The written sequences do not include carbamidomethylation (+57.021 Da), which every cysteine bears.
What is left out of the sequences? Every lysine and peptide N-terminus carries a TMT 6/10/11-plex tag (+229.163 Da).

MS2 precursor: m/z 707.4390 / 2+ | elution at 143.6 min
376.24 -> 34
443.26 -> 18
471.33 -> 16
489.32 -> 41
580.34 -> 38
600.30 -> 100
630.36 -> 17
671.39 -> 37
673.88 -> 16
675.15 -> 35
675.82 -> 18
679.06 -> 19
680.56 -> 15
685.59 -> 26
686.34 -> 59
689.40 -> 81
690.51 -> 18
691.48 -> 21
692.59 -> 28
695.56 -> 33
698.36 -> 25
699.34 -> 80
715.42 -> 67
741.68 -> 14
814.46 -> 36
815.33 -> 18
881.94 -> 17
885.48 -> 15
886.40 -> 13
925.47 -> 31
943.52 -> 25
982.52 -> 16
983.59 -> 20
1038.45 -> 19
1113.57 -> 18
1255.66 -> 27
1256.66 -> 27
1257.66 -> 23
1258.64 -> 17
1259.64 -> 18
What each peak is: 376.24: y1, 443.26: a3, 471.33: b3 or y2-H2O, 489.32: y2, 600.30: b4, 699.34: b5, 715.42: y4, 814.46: y5, 815.33: y5 isotope, 925.47: b7, 943.52: y6, 1113.57: y8
Leading candidate: AGIEVPEIK
Match confidence: firm, 99%
Modified residues: only the fixed ones | Molecular formula: C59[13C]8H114N12[15N]2O18 | Calculated mass: 1412.8645 Da | Share of listed intensity explained: 40% | Cleavages seen: 6 of 8 | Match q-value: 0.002 | From protein: Peptidyl-glycine alpha-amidating monooxygenase (Pam, P97467) | Protein positions: 826-834 | Species: Mus musculus

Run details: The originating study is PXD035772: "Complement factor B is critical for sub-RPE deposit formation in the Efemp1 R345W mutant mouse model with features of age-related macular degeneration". The sample material stems from Mus musculus. The proteins underwent trypsin digestion. Acquisition: CID on Orbitrap Fusion Lumos. The fragment scans are low resolution (about ±0.5 m/z).